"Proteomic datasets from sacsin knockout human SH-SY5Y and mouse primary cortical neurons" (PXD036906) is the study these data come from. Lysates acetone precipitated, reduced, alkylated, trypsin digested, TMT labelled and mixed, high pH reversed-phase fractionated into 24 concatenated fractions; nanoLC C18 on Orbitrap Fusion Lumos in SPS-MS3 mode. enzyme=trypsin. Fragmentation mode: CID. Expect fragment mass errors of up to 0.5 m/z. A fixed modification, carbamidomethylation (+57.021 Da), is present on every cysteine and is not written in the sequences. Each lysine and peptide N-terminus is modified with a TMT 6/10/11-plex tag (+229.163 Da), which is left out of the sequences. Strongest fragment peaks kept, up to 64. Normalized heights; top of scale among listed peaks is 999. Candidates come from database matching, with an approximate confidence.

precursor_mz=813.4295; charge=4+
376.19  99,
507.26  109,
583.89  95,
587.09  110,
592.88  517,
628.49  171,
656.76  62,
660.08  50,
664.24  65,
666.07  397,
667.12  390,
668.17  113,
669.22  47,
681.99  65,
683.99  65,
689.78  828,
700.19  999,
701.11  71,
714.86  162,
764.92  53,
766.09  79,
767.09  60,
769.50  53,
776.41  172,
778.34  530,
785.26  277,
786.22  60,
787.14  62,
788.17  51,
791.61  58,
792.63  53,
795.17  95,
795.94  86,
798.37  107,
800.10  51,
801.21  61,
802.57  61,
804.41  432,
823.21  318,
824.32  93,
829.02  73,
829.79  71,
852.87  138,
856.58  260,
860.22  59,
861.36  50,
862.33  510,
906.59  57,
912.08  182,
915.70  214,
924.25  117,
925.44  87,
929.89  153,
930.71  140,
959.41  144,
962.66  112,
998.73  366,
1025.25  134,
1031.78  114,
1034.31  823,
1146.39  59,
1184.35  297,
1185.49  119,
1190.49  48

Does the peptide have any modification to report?
No, none.

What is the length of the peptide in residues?
The peptide is 24 residues long.

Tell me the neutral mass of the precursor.
Mass (neutral) 3249.689 Da, computed as (m/z − 1.00728) × 4.

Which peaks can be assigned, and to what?
376.19 y1 +K; 507.26 y2 +M; 766.09 y4 +VC; 823.21 y5 +G; 924.25 y6 +T; 1184.35 y8 +PY; 592.88 y8(2+); 628.49 y9(2+) +A; 912.08 y14(2+); 962.66 y15(2+) +T; 1146.39 y18(2+) +CAH; 860.22 b5; 959.41 b6 +V; 1190.49 b8 +CA; 664.24 b9(2+) +H; 714.86 b10(2+) +T; 856.58 b13(2+) +GII; 929.89 b14(2+) +F; 998.73 b15(2+) +H; 666.07 b15(3+); 1034.31 b16(2+) +A; 689.78 b16(3+); 776.41 b18(3+) +PY; 862.33 b21(3+) +TGV; 824.32 y5+i; 925.44 y6+i; 1185.49 y8+i

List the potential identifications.
LLEQFVCAHTGIIFHAPYTGVCMK (99%)

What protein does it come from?
Small ribosomal subunit protein mS40 (Mrps18b, Q99N84), residues 120 to 143.

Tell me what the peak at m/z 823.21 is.
You are looking at y5 at m/z 823.21, which corresponds to the last 5 residues (GVCMK), charge 1+.